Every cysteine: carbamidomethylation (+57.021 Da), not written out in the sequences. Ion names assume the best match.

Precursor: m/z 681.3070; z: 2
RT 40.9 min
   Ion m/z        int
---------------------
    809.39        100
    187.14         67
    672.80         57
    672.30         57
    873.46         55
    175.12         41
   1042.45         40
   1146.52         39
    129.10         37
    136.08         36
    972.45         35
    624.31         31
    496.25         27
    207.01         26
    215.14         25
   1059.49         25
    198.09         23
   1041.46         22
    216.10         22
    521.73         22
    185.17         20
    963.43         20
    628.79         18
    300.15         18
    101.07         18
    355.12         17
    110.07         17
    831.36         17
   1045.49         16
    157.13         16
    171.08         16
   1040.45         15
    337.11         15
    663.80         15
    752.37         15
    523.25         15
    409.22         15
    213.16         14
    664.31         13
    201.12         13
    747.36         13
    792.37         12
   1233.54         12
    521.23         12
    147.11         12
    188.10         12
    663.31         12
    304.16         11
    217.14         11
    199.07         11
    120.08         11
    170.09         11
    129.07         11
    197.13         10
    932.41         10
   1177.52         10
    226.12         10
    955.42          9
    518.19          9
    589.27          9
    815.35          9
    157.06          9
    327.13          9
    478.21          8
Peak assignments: 101.07 a1, 120.08 imm. F, 136.08 imm. Y, 175.12 y1, 188.10 a2, 198.09 b2-18, 199.07 b2-17, 216.10 b2, 409.22 y3, 478.21 y8-17(2+), 496.25 y4, 521.73 y9-17(2+), 624.31 y5, 672.30 precursor-18(2+), 672.80 precursor-17(2+), 752.37 y6, 792.37 y7-17, 809.39 y7, 955.42 y8-17, 972.45 y8, 1041.46 y9-18, 1042.45 y9-17, 1059.49 y9, 1146.52 y10, 1233.54 y11
Proposed peptide: QSSSYGQQSSFR
Posterior probability: 0.99
Competing matches: nothing close
Chemical formula: C56H84N18O22
Theoretical neutral mass: 1360.6008 Da
Precursor mass error: -1.0 ppm
Bonds covered: 10 of 11
Protein: RNA-binding protein EWS (EWSR1, Q01844)
Location: 257-268

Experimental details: In terms of species, the sample is from Homo sapiens. Note that fragmentation was by HCD.